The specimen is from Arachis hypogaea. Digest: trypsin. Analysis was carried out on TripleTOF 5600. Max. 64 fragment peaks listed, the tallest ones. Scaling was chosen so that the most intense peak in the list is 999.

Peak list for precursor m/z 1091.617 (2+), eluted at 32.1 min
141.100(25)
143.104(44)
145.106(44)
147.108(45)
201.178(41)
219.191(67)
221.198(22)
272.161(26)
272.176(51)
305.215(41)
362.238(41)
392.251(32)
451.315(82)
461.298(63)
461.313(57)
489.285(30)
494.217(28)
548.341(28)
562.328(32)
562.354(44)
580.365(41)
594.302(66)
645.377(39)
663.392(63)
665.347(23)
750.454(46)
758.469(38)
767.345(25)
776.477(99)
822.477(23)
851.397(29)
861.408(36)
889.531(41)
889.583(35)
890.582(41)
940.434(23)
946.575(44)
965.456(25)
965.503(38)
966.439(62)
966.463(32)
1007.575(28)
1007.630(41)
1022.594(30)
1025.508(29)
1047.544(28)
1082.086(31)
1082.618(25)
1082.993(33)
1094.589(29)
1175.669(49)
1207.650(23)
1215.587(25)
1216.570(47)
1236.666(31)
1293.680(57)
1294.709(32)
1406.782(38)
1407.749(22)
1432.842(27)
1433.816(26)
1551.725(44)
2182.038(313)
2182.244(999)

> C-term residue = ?
Lysine [K].

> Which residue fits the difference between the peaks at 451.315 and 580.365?
The gap is 129.050, which matches glutamate (E), residue mass 129.043.

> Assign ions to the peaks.
451.315 is y1; 580.365 is y2; 750.454 is y4; 1236.666 is y10; 1293.680 is y11; 1406.782 is y12; 362.238 is b1; 461.298 is b2; 562.354 is b3; 663.392 is b4; 776.477 is b5; 889.583 is b6; 946.575 is b7; 1175.669 is b10; 645.377 is b4-H2O; 758.469 is b5-H2O; 1082.618 is prec-H2O²⁺; 2182.244 is prec

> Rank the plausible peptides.
[+304.2054]-GVTTIIGGGDSVAAVEK[+304.2054] (confidence 90%)

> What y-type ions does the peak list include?
y1, y2, y4, y10, y11 and y12.

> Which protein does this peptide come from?
Phosphoglycerate kinase (Ahy_B08g090730, A0A444Y0K3), residues 432 to 448 (shared; other genes: 3).

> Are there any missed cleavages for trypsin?
Missed sites: 0.